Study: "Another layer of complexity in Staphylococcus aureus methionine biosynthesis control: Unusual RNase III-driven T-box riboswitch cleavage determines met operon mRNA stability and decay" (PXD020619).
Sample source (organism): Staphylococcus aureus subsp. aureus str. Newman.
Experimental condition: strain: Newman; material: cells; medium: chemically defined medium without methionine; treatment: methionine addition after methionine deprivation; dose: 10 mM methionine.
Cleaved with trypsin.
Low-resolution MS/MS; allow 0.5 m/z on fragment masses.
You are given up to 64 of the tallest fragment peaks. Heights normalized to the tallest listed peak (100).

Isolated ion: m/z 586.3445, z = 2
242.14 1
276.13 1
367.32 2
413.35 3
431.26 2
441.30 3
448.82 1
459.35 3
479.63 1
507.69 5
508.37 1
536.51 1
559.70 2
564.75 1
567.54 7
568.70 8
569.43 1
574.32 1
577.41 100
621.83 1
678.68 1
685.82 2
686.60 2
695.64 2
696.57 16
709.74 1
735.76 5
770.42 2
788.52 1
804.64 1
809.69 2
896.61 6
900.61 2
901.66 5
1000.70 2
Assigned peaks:
459.35  b4-NH3
567.54  y5
577.41  precursor-H2O^2
696.57  y6
896.61  y8
901.66  b8-NH3
Candidate: QFSIETVIVK(+8)
Match confidence: near certain, 99%
Modified residues: a heavy SILAC label on K10
Molecular formula: C48[13C]6H90N10[15N]2O16
Calculated mass: 1170.6740 Da
Share of listed intensity explained: 70%
Cleavages seen: 3 of 9
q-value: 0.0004
Species: Staphylococcus aureus
Stretches of unproven order: Q1-F2, S3-I4, T6-K10